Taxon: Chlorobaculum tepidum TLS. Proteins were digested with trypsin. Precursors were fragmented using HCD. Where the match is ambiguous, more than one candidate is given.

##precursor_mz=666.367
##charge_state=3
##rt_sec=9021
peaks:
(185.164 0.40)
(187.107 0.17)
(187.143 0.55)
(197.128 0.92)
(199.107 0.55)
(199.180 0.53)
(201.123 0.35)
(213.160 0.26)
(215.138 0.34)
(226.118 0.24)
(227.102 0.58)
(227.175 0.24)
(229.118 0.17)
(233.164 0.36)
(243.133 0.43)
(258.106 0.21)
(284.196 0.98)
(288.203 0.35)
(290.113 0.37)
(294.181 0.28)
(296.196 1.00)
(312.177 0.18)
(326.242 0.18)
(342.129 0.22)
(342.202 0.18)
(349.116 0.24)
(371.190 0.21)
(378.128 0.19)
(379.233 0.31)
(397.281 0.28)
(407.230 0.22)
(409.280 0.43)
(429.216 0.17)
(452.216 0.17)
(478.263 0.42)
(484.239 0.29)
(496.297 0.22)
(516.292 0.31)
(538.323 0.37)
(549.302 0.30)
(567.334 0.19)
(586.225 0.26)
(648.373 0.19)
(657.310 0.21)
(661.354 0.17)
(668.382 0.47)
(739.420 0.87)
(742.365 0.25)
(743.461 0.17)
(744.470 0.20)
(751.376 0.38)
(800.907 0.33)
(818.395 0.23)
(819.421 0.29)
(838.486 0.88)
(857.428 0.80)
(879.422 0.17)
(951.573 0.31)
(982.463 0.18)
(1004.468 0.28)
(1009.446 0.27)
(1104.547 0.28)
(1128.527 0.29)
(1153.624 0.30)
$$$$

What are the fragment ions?
312.177 y2, 496.297 y4, 567.334 y5, 668.382 y6, 739.420 y7, 838.486 y8, 951.573 y9, 1153.624 y11, 751.376 y15++, 800.907 y16++, 284.196 b3, 397.281 b4, 742.365 y15-H2O++, 326.242 int VLL, 349.116 int SGGM[Oxidation]

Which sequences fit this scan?
  AVLLVSGGM[Oxidation]DSLVATALAHR [99%]